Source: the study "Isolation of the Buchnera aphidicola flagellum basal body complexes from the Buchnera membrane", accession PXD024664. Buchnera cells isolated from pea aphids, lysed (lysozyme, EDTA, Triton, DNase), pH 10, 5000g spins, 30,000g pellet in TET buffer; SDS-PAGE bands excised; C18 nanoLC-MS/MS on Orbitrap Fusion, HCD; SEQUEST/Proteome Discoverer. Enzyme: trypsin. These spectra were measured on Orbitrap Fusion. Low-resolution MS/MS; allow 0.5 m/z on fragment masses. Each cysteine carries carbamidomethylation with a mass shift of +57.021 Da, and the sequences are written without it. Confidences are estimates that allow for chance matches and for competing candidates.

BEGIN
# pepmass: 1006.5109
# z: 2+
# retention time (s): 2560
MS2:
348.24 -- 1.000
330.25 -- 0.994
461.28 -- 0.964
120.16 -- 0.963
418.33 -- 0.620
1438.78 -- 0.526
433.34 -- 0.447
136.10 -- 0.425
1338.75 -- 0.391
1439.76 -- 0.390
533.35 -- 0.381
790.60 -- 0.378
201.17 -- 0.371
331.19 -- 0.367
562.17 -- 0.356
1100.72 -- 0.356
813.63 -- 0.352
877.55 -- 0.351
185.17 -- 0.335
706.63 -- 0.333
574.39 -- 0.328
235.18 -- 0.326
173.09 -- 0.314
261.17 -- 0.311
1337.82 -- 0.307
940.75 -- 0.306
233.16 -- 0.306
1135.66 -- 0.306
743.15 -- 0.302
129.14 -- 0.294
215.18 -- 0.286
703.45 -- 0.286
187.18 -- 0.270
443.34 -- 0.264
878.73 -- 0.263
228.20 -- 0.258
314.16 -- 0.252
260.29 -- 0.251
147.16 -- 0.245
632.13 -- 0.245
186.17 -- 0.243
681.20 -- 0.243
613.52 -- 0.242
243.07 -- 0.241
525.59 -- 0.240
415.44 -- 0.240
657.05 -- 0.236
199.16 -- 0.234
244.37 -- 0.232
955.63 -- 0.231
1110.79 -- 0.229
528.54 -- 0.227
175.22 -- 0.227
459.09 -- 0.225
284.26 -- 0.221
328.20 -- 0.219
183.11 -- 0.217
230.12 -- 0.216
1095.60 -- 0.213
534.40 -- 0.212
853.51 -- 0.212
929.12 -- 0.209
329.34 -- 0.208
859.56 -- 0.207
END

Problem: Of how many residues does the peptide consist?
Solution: 19 residues long.

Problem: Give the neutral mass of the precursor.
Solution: With 1.00728 as the proton mass, (m/z − 1.00728) × 2 = 2011.007 Da.

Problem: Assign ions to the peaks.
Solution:
120.16	immonium F
129.14	y1-H2O
147.16	y1
173.09	a2
183.11	b2-H2O
201.17	b2
260.29	y2
330.25	b3-H2O
348.24	b3
418.33	y4
433.34	a4
443.34	b4-H2O
461.28	b4
533.35	y5
574.39	b5
703.45	y7
790.60	y8
859.56	b8-H2O or y9-H2O
877.55	y9 or b8
1135.66	y11
1337.82	y13
1438.78	y14
1439.76	y14 iso1

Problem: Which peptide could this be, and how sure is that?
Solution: LSFLITSDEESSAVDGTIK
Match confidence: confident, 99%
Other possibilities: none found